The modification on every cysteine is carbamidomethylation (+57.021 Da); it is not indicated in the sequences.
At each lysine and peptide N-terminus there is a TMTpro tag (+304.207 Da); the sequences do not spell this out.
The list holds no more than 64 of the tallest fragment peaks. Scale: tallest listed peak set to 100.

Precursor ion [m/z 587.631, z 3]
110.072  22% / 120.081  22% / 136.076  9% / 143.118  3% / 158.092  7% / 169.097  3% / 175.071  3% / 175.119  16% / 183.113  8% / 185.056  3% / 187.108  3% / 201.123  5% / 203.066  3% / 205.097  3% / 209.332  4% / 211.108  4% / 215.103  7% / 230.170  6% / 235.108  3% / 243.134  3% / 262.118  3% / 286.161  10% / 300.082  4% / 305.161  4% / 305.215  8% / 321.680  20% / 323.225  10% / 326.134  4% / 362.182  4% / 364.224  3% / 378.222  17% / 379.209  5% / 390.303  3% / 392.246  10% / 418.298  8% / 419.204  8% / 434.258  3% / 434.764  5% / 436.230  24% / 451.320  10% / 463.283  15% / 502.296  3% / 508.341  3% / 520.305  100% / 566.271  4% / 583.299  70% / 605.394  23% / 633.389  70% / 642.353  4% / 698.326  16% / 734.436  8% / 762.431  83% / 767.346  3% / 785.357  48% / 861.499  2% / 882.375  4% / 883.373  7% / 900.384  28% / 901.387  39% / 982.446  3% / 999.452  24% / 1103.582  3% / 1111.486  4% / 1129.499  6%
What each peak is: 175.119 = y1 +R, 379.209 = y3 +GF, 436.230 = y4 +G, 583.299 = y5 +F, 698.326 = y6 +D, 785.357 = y7 +S, 900.384 = y8 +D, 999.452 = y9 +V, 392.246 = b1 +S, 463.283 = b2 +A, 520.305 = b3 +G, 633.389 = b4 +L, 762.431 = b5 +E, 861.499 = b6 +V, 158.092 = y1-NH3, 305.161 = y2-NH3, 362.182 = y3-NH3, 419.204 = y4-NH3, 566.271 = y5-NH3, 767.346 = y7-H2O, 882.375 = y8-H2O, 502.296 = b3-H2O, 605.394 = a4, 734.436 = a5, 175.071 = internal DS-CO, 185.056 = internal DS-H2O, 187.108 = internal VD-CO, 203.066 = internal DS, 205.097 = internal FG, 215.103 = internal VD, 243.134 = internal LE, 262.118 = internal FGG, 120.081 = F immonium, 305.215 = whole tag
Rank 1: SAGLEVDSDFGGFR
Estimated probability: 99%
Monoisotopic mass: 1759.8702 Da | Intensity explained: 73% | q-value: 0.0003 | Protein match: Apoptosis-inducing factor 1, mitochondrial (AIFM1, A0A9F2WLA6) | Residues: 355-368 | Residues the ladder does not order: G12-F13

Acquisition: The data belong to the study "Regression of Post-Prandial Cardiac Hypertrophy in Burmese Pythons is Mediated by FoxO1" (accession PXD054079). Derived from Python bivittatus. Sample conditions: material: heart ventricle tissue; mixed: pooled feeding timepoints (TMT multiplex). The peptides result from digestion with trypsin. The mass spectrometer used for acquisition was Q Exactive HF-X. Where isotope peaks gave a fragment's charge, it was converted to its singly charged m/z.